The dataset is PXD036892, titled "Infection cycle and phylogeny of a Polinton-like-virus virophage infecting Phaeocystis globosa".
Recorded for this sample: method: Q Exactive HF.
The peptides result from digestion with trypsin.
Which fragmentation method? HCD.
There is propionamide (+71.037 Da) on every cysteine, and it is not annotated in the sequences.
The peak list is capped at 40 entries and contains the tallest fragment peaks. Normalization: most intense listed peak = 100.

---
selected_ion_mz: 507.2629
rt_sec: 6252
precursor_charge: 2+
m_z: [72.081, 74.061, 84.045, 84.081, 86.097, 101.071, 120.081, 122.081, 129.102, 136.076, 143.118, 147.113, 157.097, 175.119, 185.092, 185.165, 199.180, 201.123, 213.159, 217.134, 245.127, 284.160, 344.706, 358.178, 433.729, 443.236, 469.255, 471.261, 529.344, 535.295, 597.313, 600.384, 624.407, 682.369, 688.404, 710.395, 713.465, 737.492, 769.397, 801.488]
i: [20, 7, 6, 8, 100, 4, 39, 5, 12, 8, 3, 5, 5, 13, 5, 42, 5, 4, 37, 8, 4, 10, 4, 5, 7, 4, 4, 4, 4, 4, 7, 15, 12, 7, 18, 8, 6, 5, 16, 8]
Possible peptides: {"FPSFNFVR": "secure, 99%"}
Mods: none; Monoisotopic mass: 1012.5131 Da; Mass error: -1.8 ppm; Matched intensity: 24%; From protein: Thioredoxin-like fold domain-containing protein (PANT1444_LOCUS9020, A0A7S0HJE4); Residues: 92-99; Neutral mass: 1012.511 Da; Residues the ladder does not order: N5-V7
Fragment matches: 72.08 [immonium V] | 120.08 [immonium F] | 175.12 [y1] | 217.13 [a2] | 245.13 [b2] | 433.73 [y7(2+)] | 535.30 [y4] | 682.37 [y5] | 769.40 [y6]